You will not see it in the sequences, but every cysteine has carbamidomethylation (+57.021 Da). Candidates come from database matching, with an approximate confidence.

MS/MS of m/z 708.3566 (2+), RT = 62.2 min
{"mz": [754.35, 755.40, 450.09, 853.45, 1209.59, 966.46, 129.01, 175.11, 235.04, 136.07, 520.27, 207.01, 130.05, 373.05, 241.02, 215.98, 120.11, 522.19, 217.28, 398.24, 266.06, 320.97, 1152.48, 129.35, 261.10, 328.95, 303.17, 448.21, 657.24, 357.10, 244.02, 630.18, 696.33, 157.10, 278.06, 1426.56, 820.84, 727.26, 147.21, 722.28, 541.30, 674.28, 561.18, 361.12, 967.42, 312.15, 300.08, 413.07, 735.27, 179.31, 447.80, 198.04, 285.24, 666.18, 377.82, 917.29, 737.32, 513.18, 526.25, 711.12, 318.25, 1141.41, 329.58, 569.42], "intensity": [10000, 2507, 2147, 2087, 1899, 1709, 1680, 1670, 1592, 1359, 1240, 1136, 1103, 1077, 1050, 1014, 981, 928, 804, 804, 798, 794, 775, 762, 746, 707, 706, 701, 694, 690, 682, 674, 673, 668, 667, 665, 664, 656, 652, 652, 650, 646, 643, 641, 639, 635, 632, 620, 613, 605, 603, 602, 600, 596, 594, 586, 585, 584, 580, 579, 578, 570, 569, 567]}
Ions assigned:
175.11: y1
373.05: y3
520.27: y4
657.24: y5
754.35: y6
377.82: y6++
853.45: y7
966.46: y8
1152.48: y10
1209.59: y11
207.01: b1
320.97: b3
450.09: b4
522.19: b9++
157.10: y1-H2O
737.32: y6-NH3
303.17: b3-H2O
120.11: imm(F)
136.07: imm(Y)
755.40: y6 M+1
967.42: y8 M+1
Proposed sequence: (+43.01)-YGGELVPHFPTR
Posterior probability: 90%
PTMs: carbamylation on the N-terminus; Molecular formula: C65H94N18O18; Mass error: -0.5 ppm; Share of listed intensity explained: 52%; Backbone bonds with an ion: 10 of 11; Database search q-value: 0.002; Precursor neutral mass: 1414.699 Da

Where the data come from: The digestion used trypsin. Dissociation method: HCD. MS2 resolution: low (0.5 m/z tolerance).